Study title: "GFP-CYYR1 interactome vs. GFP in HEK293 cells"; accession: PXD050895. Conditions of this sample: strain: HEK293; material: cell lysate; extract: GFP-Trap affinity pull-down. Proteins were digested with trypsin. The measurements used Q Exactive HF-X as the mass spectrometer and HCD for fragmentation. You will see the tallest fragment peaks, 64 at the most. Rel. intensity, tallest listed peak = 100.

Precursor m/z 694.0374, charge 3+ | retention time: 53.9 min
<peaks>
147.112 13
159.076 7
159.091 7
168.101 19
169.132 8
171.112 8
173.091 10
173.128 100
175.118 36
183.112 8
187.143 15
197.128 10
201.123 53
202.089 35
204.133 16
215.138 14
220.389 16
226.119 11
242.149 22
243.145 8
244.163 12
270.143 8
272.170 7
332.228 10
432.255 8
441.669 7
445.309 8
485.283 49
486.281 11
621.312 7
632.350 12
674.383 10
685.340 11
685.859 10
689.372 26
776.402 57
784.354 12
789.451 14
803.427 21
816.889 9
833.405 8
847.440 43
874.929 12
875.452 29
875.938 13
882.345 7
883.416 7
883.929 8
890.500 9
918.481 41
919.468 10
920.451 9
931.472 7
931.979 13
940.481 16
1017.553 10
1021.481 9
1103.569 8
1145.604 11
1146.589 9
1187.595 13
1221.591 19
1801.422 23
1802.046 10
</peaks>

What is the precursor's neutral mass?
Neutral mass = 3 × (m/z − 1.00728) = 2079.090 Da.

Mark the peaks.
147.112 y1
204.133 y2
332.228 y3
445.309 y4
674.383 y6
803.427 y7
1017.553 y9
1146.589 y10
940.481 y16++
201.123 b2
874.929 b15++
875.452 y15-NH3++
931.979 y16-NH3++
183.112 b2-H2O
689.372 b6-H2O
173.128 a2

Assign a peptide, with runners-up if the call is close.
SIIQQHNLETLENDIKGK
Conf.: secure, 99%

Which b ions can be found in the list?
b2 and b15.

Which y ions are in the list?
y1, y2, y3, y4, y6, y7, y9, y10 and y16.